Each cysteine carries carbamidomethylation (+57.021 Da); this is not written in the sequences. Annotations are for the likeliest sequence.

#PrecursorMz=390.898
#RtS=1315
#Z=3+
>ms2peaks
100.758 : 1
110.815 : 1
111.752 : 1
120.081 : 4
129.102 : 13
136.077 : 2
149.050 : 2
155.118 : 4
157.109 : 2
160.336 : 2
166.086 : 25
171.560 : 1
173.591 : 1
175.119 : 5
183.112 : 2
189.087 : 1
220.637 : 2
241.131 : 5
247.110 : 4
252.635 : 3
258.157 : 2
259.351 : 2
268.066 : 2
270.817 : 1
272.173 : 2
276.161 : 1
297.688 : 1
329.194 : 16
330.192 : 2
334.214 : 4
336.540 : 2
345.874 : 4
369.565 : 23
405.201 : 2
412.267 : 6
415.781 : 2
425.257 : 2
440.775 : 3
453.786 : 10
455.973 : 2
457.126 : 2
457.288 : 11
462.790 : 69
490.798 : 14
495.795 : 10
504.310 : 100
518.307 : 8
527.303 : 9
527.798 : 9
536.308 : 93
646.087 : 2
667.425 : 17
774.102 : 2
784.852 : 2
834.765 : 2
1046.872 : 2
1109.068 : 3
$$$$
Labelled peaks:
175.119  y1 +R
272.173  y2 +P
329.194  y3 +G
457.288  y4 +K
667.425  y6 +PI
334.214  y6++
412.267  y7++ +R
462.790  y8++ +T
536.308  y9++ +M[Oxidation]
247.110  b2 +VM[Oxidation]
252.635  b4++ +TR
157.109  y1-H2O
220.637  y4-NH3++
453.786  y8-H2O++
504.310  y9-CH4SO++
527.303  y9-H2O++
527.798  y9-NH3++
183.112  b2-CH4SO
369.565  prec-CH4SO+++
258.157  int TR
Suggested sequence: VM[Oxidation]TRPIKGPR, very high
Modifications: oxidation on M2
Chemical formula: C50H91N17O13S
Monoisotopic mass: 1169.6703 Da
Explained intensity: 74%
Backbone bonds with an ion: 8 of 9
From protein: Fibulin-5 (FBLN5, Q9UBX5)
Taxon: Homo sapiens
Order not fixed by the main ion series: P5-I6

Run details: Sample species: Homo sapiens. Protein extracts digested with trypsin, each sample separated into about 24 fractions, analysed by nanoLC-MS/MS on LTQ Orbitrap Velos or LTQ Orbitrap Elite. Fragmentation: HCD.